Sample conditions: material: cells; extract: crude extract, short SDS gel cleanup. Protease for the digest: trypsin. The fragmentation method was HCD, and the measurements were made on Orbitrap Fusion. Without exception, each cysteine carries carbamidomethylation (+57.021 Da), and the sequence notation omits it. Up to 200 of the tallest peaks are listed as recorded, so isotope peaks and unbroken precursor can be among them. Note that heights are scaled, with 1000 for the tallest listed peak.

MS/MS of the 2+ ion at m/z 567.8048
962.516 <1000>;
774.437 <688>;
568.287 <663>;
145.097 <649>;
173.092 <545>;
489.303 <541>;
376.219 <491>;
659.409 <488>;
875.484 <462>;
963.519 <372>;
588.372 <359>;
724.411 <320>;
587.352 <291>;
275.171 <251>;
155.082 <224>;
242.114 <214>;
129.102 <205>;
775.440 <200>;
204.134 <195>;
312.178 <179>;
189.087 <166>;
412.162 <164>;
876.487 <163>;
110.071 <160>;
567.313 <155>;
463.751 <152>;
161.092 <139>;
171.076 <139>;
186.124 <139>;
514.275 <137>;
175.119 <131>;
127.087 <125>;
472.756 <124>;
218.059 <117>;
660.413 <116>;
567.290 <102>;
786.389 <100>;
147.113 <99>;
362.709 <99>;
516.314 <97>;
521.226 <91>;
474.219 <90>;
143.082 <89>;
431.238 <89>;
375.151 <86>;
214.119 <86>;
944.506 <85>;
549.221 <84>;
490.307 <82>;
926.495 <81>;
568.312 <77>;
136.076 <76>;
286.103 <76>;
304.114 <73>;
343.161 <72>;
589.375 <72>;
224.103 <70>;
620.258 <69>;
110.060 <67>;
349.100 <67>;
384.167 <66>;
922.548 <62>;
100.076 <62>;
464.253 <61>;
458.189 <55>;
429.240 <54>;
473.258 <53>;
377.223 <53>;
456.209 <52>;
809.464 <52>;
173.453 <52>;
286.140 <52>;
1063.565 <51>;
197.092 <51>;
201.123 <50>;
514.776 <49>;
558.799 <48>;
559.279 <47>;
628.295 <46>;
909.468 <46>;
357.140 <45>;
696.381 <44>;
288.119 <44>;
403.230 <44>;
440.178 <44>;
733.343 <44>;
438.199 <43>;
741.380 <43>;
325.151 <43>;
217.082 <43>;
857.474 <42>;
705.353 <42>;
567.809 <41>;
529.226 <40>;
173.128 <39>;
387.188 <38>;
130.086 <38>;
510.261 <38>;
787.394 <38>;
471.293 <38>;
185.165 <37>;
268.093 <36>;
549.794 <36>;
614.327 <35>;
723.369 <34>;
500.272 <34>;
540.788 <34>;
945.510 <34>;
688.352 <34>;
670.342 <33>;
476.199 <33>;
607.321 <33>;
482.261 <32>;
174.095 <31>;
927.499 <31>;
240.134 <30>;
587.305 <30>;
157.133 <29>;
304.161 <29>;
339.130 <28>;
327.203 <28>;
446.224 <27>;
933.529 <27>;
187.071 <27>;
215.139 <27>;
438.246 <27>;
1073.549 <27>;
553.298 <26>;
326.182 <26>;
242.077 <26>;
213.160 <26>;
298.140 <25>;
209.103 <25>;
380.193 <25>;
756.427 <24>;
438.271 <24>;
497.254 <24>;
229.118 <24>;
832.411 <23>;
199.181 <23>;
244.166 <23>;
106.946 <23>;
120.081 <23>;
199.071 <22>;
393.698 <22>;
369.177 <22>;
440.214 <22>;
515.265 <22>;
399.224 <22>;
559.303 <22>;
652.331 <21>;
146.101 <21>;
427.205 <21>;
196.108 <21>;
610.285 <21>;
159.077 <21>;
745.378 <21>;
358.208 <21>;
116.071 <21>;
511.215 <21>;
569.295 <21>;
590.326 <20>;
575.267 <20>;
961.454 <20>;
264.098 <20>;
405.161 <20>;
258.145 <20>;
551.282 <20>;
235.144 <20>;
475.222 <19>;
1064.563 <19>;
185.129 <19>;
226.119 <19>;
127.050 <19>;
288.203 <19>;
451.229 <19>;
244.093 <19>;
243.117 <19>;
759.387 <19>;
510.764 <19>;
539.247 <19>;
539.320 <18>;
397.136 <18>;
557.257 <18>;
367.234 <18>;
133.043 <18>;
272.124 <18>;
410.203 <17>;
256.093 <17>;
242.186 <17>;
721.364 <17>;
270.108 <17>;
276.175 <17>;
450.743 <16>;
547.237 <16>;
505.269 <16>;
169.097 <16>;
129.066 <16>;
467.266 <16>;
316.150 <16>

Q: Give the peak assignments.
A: y1 +K = 147.113; y2 +G = 204.134; y3 +A = 275.171; y4 +T = 376.219; y5 +L = 489.303; y6 +V = 588.372; y7 +A = 659.409; y8 +D = 774.437; y9 +T = 875.484; y9^2+ = 438.246; y10 +S = 962.516; y11 +T = 1063.565; b2 +AT = 173.092; b5 +STD = 476.199; b6 +A = 547.237; b8 +VL = 759.387; y1-H2O = 129.102; y1-NH3 = 130.086; y2-H2O = 186.124; y3-NH3 = 258.145; y4-H2O = 358.208; y5-H2O = 471.293; y8-H2O = 756.427; y9-H2O = 857.474; y9-H2O^2+ = 429.240; y10-H2O = 944.506; y10-H2O^2+ = 472.756; b2-H2O = 155.082; b3-H2O = 242.114; b4-H2O = 343.161; b5-H2O = 458.189; b6-H2O = 529.226; b7-H2O = 628.295; b8-H2O = 741.380; a2 = 145.097; parent-H2O^2+ = 558.799; internal AG = 129.066; internal DA-CO = 159.077; internal TS-CO = 161.092; internal TS-H2O = 171.076; internal VL-CO = 185.165; internal DA = 187.071; internal TS = 189.087; internal TD-H2O = 199.071; internal VL = 213.160; internal LT = 215.139; internal TD = 217.082; internal TDA-H2O = 270.108; internal STD-H2O = 286.103; internal DAV = 286.140; internal TDA = 288.119; internal STD = 304.114; internal STDA = 375.151; internal TDAV = 387.188; internal DAVL = 399.224; internal TSTD = 405.161; a2 isotope = 146.101; b2 isotope = 174.095; b3-H2O isotope = 243.117; y3 isotope = 276.175; y4 isotope = 377.223; y10-H2O^2+ isotope = 473.258; y5 isotope = 490.307; parent-H2O^2+ isotope = 559.303; y6 isotope = 589.375; y7 isotope = 660.413; y8 isotope = 775.440; y9 isotope = 876.487; y10-H2O isotope = 945.510; y10 isotope = 963.519; y11 isotope = 1064.563

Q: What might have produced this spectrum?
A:
- ATSTDAVLTAGK | 99%

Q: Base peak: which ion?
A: m/z 962.516: y10, the last 10 residues (STDAVLTAGK), charge 1+.

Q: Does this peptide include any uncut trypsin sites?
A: None were missed.

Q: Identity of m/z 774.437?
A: m/z 774.437 = y8; the last 8 residues (DAVLTAGK), charge 1+.